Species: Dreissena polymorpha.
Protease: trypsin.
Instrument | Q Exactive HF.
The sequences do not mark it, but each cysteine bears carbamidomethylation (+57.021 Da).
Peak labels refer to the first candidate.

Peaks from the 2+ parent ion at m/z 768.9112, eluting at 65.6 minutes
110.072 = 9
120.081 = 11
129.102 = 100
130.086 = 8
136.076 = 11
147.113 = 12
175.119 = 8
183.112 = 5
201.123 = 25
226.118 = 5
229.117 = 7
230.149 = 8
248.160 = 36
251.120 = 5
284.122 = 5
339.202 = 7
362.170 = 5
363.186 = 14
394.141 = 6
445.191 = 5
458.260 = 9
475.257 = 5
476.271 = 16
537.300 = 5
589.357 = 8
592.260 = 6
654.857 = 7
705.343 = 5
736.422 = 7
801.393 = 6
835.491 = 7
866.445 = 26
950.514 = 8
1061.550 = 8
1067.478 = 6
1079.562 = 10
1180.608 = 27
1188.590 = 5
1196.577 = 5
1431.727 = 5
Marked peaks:
120.081 → immonium F
129.102 → y1-H2O
130.086 → y1-NH3
147.113 → y1
201.123 → a2
229.117 → b2
230.149 → y2-H2O
248.160 → y2
339.202 → b3-H2O
362.170 → internal DVF
363.186 → y3
445.191 → internal TEDV
458.260 → b4
475.257 → internal DVFI
476.271 → y4
589.357 → y5
654.857 → y11 2+
736.422 → y6
801.393 → b7
835.491 → y7
950.514 → y8
1061.550 → b9
1079.562 → y9
1180.608 → y10
Peptide candidates:
1. DLKTEDVFIIDTK - 99%
Mods: none | Elemental formula: C69H113N15O24 | Calculated monoisotopic mass: 1535.8083 Da | Explained intensity: 75% | Protein match: Actin-modulator (DPMN_004108, A0A9D4RVD9) | Residues: 350-362 | Taxon: Dreissena polymorpha | Precursor neutral mass: 1535.808 Da | Residues whose order the peaks leave open: D1-L2